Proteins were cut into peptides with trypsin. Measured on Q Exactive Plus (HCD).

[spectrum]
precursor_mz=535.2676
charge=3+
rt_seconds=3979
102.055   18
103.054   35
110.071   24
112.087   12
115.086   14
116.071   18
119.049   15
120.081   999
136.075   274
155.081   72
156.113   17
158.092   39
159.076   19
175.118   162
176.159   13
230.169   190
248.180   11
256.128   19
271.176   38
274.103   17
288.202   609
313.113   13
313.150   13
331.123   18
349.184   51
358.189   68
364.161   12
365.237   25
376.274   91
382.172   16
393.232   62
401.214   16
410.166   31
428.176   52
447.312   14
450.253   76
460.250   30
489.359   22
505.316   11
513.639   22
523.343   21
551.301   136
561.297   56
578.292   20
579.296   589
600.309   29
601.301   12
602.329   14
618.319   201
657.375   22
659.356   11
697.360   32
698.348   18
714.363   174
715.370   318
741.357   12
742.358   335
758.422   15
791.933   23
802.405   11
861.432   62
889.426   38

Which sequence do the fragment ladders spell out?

The precursor ion at m/z 535.2676 carries charge 3+, so its neutral mass is 1602.781 Da.

Reading from the C-terminal end, the y series starts at water plus a proton (19.018):
y1 175.118: +156.100 = R
y2 288.202: +113.084 = L/I
y4 460.250: +172.048 = a gap consistent with D + G
y5 561.297: +101.047 = T
y6 618.319: +57.022 = G
y7 715.370: +97.051 = P
MH+ minus the last y ion: 888.42 = a gap that this step does not resolve

Reading from the N-terminal end, the b series starts at a proton (1.007):
b1 393.232: +392.225 = Y with the terminal +229.16
b2 450.253: +57.021 = G
b3 579.296: +129.043 = E
b4 742.358: +163.062 = Y
b5 889.426: +147.068 = F

Reading, N- to C-terminus: [TMT6plex]-YGEYFPGT(172.048 Da)LR (unresolved stretches are given as masses). L = Leu or Ile.

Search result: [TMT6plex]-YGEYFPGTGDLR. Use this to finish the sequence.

- GD: calculated 172.048, observed 172.048
Total: 1602.788 Da calculated, 1602.781 Da from the precursor.

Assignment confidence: 0.99
Labelled peaks:
- imm E, 102.055
- imm R-NH3, 112.087
- imm F, 120.081
- imm Y, 136.075
- int. PG, 155.081
- y1-NH3, 158.092
- int. GT, 159.076
- y1, 175.118
- cleaved tag, 230.169
- int. PGT, 256.128
- y2-NH3, 271.176
- int. TGD, 274.103
- y2, 288.202
- int. PGTG, 313.150
- int. GTGD, 331.123
- y7-H2O++, 349.184
- y7++, 358.189
- a1, 365.237
- b1, 393.232
- int. PGTGD, 428.176
- b2, 450.253
- y4, 460.250
- a3, 551.301
- y5, 561.297
- b3, 579.296
- y6-H2O, 600.309
- y6, 618.319
- y7-H2O, 697.360
- y7-NH3, 698.348
- a4, 714.363
- y7, 715.370
- b4, 742.358
- a5, 861.432
- b5, 889.426